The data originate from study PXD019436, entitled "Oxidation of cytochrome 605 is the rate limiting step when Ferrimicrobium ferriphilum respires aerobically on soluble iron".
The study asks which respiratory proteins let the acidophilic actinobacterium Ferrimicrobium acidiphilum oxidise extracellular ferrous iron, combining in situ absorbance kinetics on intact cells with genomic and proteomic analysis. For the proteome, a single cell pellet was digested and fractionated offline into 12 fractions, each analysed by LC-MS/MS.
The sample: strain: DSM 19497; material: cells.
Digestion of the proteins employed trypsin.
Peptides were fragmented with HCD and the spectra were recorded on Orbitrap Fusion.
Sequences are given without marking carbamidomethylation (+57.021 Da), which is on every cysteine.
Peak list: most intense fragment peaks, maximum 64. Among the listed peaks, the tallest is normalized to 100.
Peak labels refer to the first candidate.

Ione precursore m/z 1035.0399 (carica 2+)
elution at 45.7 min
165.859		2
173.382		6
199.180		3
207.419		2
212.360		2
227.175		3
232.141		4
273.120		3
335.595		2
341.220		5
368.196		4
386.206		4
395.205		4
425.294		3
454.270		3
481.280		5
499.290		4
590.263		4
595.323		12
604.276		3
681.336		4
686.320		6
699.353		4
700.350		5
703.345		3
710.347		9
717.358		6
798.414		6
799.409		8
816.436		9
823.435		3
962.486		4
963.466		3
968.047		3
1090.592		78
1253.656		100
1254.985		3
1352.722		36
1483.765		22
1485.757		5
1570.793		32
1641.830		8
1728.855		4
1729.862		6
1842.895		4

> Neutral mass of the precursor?
The neutral mass is 2068.065 Da, from (m/z − 1.00728) × 2.

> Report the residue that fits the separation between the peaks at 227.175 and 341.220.
A residue mass of 114.043, that of asparagine (N), matches the observed gap of 114.045.

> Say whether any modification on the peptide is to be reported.
None.

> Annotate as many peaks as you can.
y2 +GR	232.141
y3 +Y	395.205
y5 +SL	595.323
y6 +D	710.347
y7 +L	823.435
y10 +GPL	1090.592
y11 +Y	1253.656
y12 +V	1352.722
y13 +M	1483.765
y14 +S	1570.793
y15 +A	1641.830
y16 +S	1728.855
y17 +N	1842.895
b2 +LI	227.175
b3 +N	341.220
b5 +SA	499.290
b7 +SM	717.358
b8 +V	816.436
b5-H2O	481.280
b7-H2O	699.353
b8-H2O	798.414
b8-NH3	799.409
a2	199.180
internal NSA	273.120
internal INSA	386.206
y16 iso1	1729.862

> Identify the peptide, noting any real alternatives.
LINSASMVYGPLLDSLYGR
Match probability: 99%

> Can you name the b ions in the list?
b2, b3, b5, b7 and b8.

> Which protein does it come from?
Hydroxyacylglutathione hydrolase (gloB1, A0A0D8FVL8), residues 105 to 123.

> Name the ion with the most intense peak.
For m/z 1253.656, the assignment is y11: the last 11 residues (YGPLLDSLYGR), charge 1+.